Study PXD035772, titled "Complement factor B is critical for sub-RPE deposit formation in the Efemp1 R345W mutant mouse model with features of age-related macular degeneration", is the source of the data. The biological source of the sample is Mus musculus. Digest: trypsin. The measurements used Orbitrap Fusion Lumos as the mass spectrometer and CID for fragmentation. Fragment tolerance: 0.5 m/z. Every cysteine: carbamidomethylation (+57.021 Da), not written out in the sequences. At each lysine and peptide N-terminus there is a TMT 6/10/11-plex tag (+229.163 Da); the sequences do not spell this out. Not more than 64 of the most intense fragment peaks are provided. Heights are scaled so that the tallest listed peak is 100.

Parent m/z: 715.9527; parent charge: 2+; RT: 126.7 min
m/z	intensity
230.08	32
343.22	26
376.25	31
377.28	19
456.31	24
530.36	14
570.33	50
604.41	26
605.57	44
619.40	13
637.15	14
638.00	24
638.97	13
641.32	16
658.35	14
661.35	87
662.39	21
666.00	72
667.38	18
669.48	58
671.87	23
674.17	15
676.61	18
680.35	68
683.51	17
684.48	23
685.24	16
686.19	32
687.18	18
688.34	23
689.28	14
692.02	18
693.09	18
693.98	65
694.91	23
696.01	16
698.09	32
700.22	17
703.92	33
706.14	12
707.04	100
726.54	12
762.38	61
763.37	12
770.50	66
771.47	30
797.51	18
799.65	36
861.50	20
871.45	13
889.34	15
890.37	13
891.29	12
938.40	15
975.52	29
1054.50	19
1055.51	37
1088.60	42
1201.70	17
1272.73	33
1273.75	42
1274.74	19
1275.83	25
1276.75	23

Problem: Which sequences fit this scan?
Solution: LLNVTPTSK
Posterior probability: 0.99

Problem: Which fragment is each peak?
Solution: 343.22: b1; 376.25: y1; 456.31: b2; 570.33: b3; 661.35: y4; 662.39: y4 iso1; 669.48: b4; 707.04: prec-H2O²⁺; 762.38: y5; 763.37: y5 iso1; 770.50: b5; 771.47: b5 iso1; 861.50: y6; 975.52: y7; 1055.51: b8; 1088.60: y8

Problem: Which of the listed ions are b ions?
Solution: b1, b2, b3, b4, b5 and b8.

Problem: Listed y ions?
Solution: y1, y4, y5, y6, y7 and y8.